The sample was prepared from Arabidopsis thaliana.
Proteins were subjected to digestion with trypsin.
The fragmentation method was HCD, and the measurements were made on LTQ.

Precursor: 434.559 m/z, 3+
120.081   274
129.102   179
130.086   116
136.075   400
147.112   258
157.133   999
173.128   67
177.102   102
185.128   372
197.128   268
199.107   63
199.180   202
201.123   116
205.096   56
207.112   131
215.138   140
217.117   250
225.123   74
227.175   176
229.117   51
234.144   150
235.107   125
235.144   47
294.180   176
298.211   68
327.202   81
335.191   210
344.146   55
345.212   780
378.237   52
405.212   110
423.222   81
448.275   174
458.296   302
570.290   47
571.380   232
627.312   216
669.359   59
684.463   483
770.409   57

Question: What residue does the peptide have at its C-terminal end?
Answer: K = lysine.

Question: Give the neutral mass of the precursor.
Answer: Multiplying (m/z − 1.00728) by 3 gives a neutral mass of 1300.655 Da.

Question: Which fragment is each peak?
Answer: imm. Y 136.075, y1 147.112, y2-NH3 217.117, y3 335.191, y1-H2O 129.102, y4 448.275, y2 234.144, a2 207.112, b2 235.107, y1-NH3 130.086, int VED 344.146

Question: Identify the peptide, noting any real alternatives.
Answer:
1) AYVEDYLITSK	99%

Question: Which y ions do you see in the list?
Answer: y1, y2, y3 and y4.

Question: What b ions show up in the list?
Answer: b2.